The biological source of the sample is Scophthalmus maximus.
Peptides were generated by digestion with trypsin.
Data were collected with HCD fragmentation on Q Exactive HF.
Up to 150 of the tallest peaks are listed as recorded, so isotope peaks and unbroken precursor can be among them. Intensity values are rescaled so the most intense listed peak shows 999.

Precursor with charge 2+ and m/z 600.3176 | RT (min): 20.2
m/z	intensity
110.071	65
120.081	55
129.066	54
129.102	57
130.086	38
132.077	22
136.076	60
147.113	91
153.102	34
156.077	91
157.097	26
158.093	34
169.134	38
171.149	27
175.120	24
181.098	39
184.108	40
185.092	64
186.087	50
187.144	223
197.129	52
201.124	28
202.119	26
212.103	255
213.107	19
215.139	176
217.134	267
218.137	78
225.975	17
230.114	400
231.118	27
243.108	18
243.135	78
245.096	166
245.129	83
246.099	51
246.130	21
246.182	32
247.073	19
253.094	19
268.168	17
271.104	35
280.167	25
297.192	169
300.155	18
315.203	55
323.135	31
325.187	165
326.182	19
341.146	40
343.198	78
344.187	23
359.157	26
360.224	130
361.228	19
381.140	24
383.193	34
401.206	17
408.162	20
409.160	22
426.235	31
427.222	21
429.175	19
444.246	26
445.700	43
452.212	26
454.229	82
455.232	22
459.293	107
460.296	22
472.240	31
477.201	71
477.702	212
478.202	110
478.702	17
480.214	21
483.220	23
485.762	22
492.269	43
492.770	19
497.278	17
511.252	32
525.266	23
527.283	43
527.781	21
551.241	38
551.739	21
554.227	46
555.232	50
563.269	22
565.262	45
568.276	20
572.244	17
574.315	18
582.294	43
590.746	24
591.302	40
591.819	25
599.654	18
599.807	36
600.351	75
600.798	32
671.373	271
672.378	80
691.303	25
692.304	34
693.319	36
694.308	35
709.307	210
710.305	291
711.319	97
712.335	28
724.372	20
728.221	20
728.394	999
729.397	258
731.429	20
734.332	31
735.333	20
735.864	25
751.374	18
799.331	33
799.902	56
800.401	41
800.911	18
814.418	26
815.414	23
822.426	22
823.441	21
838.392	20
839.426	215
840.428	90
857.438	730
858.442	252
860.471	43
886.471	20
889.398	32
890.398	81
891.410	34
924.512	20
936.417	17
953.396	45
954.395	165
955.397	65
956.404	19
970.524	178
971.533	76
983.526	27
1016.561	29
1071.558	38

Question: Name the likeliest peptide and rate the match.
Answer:
1. GATLEGPDVNVK [high, 99%]

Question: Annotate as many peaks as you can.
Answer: 147.113 y1 | 246.182 y2 | 360.224 y3 | 459.293 y4 | 574.315 y5 | 671.373 y6 | 728.394 y7 | 857.438 y8 | 970.524 y9 | 485.762 y9(2+) | 1071.558 y10 | 129.066 b2 | 230.114 b3 | 343.198 b4 | 472.240 b5 | 129.102 y1-18 | 130.086 y1-17 | 839.426 y8-18 | 527.283 y10-18(2+) | 212.103 b3-18 | 325.187 b4-18 | 454.229 b5-18 | 511.252 b6-18 | 202.119 a3 | 315.203 a4 | 444.246 a5 | 187.144 int TL-28 | 197.129 int TL-18 | 215.139 int TL | 243.135 int LE | 300.155 int LEG | 401.206 int TLEG | 525.266 int PDVNV | 213.107 b3-18 isotope | 231.118 b3 isotope | 361.228 y3 isotope | 455.232 b5-18 isotope | 460.296 y4 isotope | 527.781 y10-18(2+) isotope | 672.378 y6 isotope | 729.397 y7 isotope | 840.428 y8-18 isotope | 858.442 y8 isotope | 971.533 y9 isotope

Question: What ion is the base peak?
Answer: At m/z 728.394: y7, corresponding to the last 7 residues (GPDVNVK), charge 1+.

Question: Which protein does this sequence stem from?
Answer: Neuroblast differentiation-associated protein AHNAK-like (A0A8D3CKB0), residues 2337 to 2348; the same sequence is also encoded elsewhere (other genes: 4).

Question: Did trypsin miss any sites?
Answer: No missed sites.